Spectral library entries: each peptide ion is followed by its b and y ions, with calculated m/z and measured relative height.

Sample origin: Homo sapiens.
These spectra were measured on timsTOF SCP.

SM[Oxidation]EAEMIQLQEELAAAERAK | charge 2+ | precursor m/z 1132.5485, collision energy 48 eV
```
374.2510 674 y(3)
435.1544 667 b(4)
564.1970 572 b(5)
574.3307 565 y(5)
695.2375 341 b(6)
716.4050 1000 y(7)
808.3215 529 b(7)
829.4890 515 y(8)
936.3801 565 b(8)
1328.7168 297 y(12)
```

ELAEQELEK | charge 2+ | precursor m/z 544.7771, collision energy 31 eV
```
243.1339 240 b(2)
276.1554 120 y(2)
314.1711 445 b(3)
389.2395 476 y(3)
518.2820 75 y(4)
571.2722 267 b(5)
646.3406 305 y(5)
775.3832 277 y(6)
846.4203 1000 y(7)
942.4415 92 b(8)
959.5044 199 y(8)
```

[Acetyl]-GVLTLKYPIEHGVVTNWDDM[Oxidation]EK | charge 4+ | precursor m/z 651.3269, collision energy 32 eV
```
423.1908 444 y(3)
538.2177 675 y(4)
647.3637 731 b(11)²⁺
653.2447 938 y(5)
725.4086 381 b(13)²⁺
774.9429 137 b(14)²⁺
839.3240 531 y(6)
882.4882 1000 b(16)²⁺
953.3669 462 y(7)
```

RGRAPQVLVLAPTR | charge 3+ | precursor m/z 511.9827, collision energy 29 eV
```
276.1666 677 y(2)
328.7081 981 y(6)²⁺
333.6934 1000 b(6)²⁺
373.2194 447 y(3)
439.7696 596 b(8)²⁺
441.2681 435 b(4)
444.2565 522 y(4)
489.3038 640 b(9)²⁺
545.8458 497 b(10)²⁺
547.3400 671 y(10)²⁺
557.3406 248 y(5)
581.3644 751 b(11)²⁺
629.8907 870 b(12)²⁺
656.4090 646 y(6)
680.4146 546 b(13)²⁺
689.4199 677 y(13)²⁺
769.4930 435 y(7)
868.5615 397 y(8)
```

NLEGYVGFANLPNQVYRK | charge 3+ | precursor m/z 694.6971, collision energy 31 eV
```
228.1343 770 b(2)
357.1768 879 b(3)
414.1983 830 b(4)
452.7536 758 y(7)²⁺
466.2773 533 y(3)
566.3171 643 y(9)²⁺
577.2617 485 b(5)
675.3699 758 y(11)²⁺
676.3301 570 b(6)
693.4042 448 y(5)
703.8806 1000 y(12)²⁺
753.4148 842 y(13)²⁺
834.9465 540 y(14)²⁺
863.4572 818 y(15)²⁺
880.4199 655 b(8)
904.4999 691 y(7)
927.9785 679 y(16)²⁺
951.4570 376 b(9)
984.5205 176 y(17)²⁺
1017.5840 412 y(8)
1131.6270 315 y(9)
1202.6641 448 y(10)
```

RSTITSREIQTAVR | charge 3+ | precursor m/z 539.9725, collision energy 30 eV
```
274.1874 131 y(2)
280.1635 223 b(5)²⁺
344.2110 97 y(6)²⁺
345.1881 346 b(3)
345.2245 511 y(3)
401.7301 523 b(7)²⁺
408.7323 159 y(7)²⁺
446.2722 571 y(4)
458.2722 640 b(4)
466.2514 585 b(8)²⁺
486.7829 187 y(8)²⁺
522.7935 318 b(9)²⁺
530.2989 465 y(9)²⁺
559.3198 423 b(5)
574.3307 583 y(5)
580.8228 533 y(10)²⁺
586.8228 338 b(10)²⁺
637.3466 420 b(11)²⁺
637.3647 410 y(11)²⁺
646.3519 223 b(6)
672.8651 624 b(12)²⁺
687.4148 217 y(6)
687.8886 310 y(12)²⁺
722.3994 1000 b(13)²⁺
731.4046 928 y(13)²⁺
816.4574 366 y(7)
972.5585 215 y(8)
1044.5796 119 b(9)
1059.5906 91 y(9)
1160.6382 129 y(10)
1172.6382 121 b(10)
```

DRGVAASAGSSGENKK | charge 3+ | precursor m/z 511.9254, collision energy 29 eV
```
275.2078 505 y(2)
285.6534 531 b(6)²⁺
331.6770 752 y(6)²⁺
364.6879 773 b(8)²⁺
375.1931 521 y(7)²⁺
389.2507 469 y(3)
393.1987 485 b(9)²⁺
403.7038 897 y(8)²⁺
428.2252 732 b(4)
439.2223 639 y(9)²⁺
480.2307 1000 b(11)²⁺
482.7383 583 y(10)²⁺
499.2623 737 b(5)
518.2933 320 y(4)
570.2994 948 b(6)
575.3148 222 y(5)
657.3315 587 b(7)
662.3468 485 y(6)
728.3686 459 b(8)
749.3788 603 y(7)
785.3900 490 b(9)
806.4003 943 y(8)
872.4221 469 b(10)
877.4374 495 y(9)
964.4694 392 y(10)
1145.5182 113 b(13)
```

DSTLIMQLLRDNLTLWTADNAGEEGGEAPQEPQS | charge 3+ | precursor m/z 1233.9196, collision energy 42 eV
```
331.1612 1000 y(3)
417.1980 177 b(4)
460.2038 237 y(4)
530.2820 322 b(5)
588.2624 127 y(5)
661.3225 380 b(6)
685.3151 897 y(6)
756.3522 187 y(7)
807.9296 245 b(14)²⁺
885.3948 198 y(8)
902.4652 253 b(8)
942.4163 150 y(9)
957.5113 274 b(16)²⁺
999.4378 211 y(10)
1008.0352 26 b(17)²⁺
1101.0671 211 b(19)²⁺
1171.6504 116 b(10)
1193.6072 232 b(21)²⁺
1314.5444 156 y(13)
1351.1605 256 b(24)²⁺
1400.7202 156 b(12)
1508.2218 216 b(28)²⁺
1685.6885 77 y(17)
```

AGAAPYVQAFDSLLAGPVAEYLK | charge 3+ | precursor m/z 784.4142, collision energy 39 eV
```
271.1401 233 b(4)
368.1928 335 b(5)
410.2342 348 y(7)²⁺
423.2602 301 y(3)
438.7449 408 y(8)²⁺
474.2635 325 y(9)²⁺
530.8055 345 y(10)²⁺
531.2562 152 b(6)
552.3028 251 y(4)
623.3399 440 y(5)
630.3246 539 b(7)
722.4083 202 y(6)
758.3832 230 b(8)
819.4611 508 y(7)
829.4203 278 b(9)
876.4825 1000 y(8)
947.5197 262 y(9)
976.4887 167 b(10)
1041.0513 416 y(19)²⁺
1060.6038 149 y(10)
1091.5156 181 b(11)
1173.6877 29 y(11)
1178.5476 126 b(12)
1291.6317 113 b(13)
1404.7158 136 b(14)
```

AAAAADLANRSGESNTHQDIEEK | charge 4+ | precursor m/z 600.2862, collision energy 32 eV
```
449.7169 891 y(7)²⁺
500.2407 781 y(8)²⁺
518.2820 737 y(4)
600.7782 679 y(10)²⁺
633.3090 474 y(5)
643.3102 832 b(14)²⁺
665.2995 182 y(11)²⁺
761.3676 562 y(6)
872.3983 153 y(15)²⁺
898.4265 635 y(7)
964.4589 649 y(17)²⁺
1021.9724 1000 y(18)²⁺
1057.4908 847 y(19)²⁺
```

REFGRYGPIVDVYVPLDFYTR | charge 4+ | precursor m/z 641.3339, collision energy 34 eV
```
276.1666 502 y(2)
433.7170 425 b(7)²⁺
439.2299 279 y(3)
456.2347 657 y(7)²⁺
538.7855 506 b(9)²⁺
586.2984 339 y(4)
587.3006 339 y(9)²⁺
588.3196 378 b(10)²⁺
645.8331 1000 b(11)²⁺
646.3420 626 b(5)
695.3673 498 b(12)²⁺
701.3253 429 y(5)
776.8990 888 b(13)²⁺
814.4094 408 y(6)
826.4332 481 b(14)²⁺
874.9596 348 b(15)²⁺
911.4622 695 y(7)
1010.5306 185 y(8)
```